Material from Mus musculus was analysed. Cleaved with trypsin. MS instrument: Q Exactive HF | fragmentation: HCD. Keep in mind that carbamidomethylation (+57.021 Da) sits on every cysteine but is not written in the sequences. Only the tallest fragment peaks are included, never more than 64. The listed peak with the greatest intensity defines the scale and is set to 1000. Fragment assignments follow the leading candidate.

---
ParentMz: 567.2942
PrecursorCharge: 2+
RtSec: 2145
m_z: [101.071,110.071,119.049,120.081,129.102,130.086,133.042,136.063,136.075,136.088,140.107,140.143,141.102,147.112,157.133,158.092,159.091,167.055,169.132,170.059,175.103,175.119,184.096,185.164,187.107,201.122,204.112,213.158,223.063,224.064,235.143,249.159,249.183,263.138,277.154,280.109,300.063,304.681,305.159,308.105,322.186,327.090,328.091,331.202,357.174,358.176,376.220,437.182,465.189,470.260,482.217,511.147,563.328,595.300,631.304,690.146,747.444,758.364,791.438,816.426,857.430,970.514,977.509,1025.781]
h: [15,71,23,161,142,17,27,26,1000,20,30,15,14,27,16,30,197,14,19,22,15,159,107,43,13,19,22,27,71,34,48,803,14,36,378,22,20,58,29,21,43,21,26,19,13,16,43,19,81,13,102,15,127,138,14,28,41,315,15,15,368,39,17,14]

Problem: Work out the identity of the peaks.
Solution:
y1: 175.12
y2: 322.19
y3: 482.22
y4: 595.30
y5: 758.36
y6: 857.43
y7: 970.51
b2: 277.15
b3: 376.22
y1-NH3: 158.09
y2-NH3: 305.16
y3-NH3: 465.19
a2: 249.16
int(LV-CO): 185.16
int(LV): 213.16
int(VY-CO): 235.14
int(VY): 263.14
int(CF-CO): 280.11
int(CF): 308.11
int(YIC): 437.18
immonium F: 120.08
immonium C(cam): 133.04
immonium Y: 136.08

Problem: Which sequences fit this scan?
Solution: YLVYICFR - near certain

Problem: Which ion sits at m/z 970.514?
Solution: The peak at m/z 970.514 is y7: the last 7 residues (LVYICFR), charge 1+.

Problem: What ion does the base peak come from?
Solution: mz=136.075; ion=immonium Y; description=the immonium ion of tyrosine

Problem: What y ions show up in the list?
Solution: y1, y2, y3, y4, y5, y6 and y7.